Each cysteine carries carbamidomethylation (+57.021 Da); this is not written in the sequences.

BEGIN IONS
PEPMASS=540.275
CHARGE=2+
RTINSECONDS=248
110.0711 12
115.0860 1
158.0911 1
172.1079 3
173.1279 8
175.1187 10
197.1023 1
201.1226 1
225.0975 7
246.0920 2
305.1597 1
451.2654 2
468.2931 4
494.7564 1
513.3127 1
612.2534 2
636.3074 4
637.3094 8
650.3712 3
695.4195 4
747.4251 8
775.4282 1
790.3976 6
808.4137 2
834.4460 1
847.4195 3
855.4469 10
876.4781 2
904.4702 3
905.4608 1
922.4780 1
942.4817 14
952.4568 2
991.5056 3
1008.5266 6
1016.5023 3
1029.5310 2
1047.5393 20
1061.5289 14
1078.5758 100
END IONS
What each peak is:
  942.4817 y9+
  110.0711 Imm-H
  855.4469 y8+
  175.1187 y1+
  225.0975 b2+
  468.2931 y4+
  695.4195 y7+
  612.2534 b6+
  451.2654 y4-NH3+
  197.1023 a2+
  158.0911 y1-NH3+
Top hit: HSCGGLPPVR
Confidence in the match: almost certain, 99%
Molecular formula: C45H74N16O13S; Intensity explained: 24%; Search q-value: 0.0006; Measured neutral mass: 1078.535 Da

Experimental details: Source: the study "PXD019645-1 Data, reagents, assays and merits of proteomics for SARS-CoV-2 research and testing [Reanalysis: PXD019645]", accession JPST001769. Proteolysis was carried out with trypsin. The instrument in this experiment was Orbitrap Fusion Lumos.